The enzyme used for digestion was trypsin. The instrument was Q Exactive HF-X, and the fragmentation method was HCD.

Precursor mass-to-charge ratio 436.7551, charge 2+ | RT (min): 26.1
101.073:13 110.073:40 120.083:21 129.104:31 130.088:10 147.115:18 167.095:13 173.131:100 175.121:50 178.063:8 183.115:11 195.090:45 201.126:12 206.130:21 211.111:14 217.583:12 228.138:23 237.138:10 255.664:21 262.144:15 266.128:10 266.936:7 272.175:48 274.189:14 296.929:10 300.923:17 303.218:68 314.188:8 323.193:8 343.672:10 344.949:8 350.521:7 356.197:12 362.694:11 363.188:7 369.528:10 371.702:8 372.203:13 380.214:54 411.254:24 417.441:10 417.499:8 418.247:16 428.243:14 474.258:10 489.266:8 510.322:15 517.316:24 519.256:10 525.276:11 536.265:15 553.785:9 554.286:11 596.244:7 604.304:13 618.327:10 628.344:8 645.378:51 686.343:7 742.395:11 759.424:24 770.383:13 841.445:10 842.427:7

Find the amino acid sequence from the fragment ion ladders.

From precursor m/z 436.7551 and charge 2+, the neutral mass comes to 871.496 Da.

y ions: C-terminus first, starting mass water plus a proton (19.018):
y1 175.121: +156.103 = R
y2 303.218: +128.097 = K
y3 418.247: +115.029 = D
y4 517.316: +99.069 = V
y5 645.378: +128.062 = Q
y6 759.424: +114.046 = N
From the end of the y ladder to the whole peptide (MH+): 113.08 = L/I

b ions: N-terminus first, starting mass one proton (1.007):
b2 228.138: +227.131 = a gap that could be A + R, or L/I + N, or Q + V
b3 356.197: +128.059 = Q

The spectrum is assigned to LNQVDKR, calculated mass 871.488 Da. The ladders do not distinguish L from I.

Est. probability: 99%
Peak assignments:
ion	m/z
y(2)	303.218
y(6)(2+)	380.214
y(5)	645.378
y(1)	175.121
y(6)	759.424
y(4)	517.316
b(2)	228.138
y(3)	418.247
b(2)-17	211.111
precursor-17(2+)	428.243
immonium Q	101.073
b(3)	356.197
y(6)-17	742.395
y(5)-18(2+)	314.188
y(6)-17(2+)	371.702
y(5)(2+)	323.193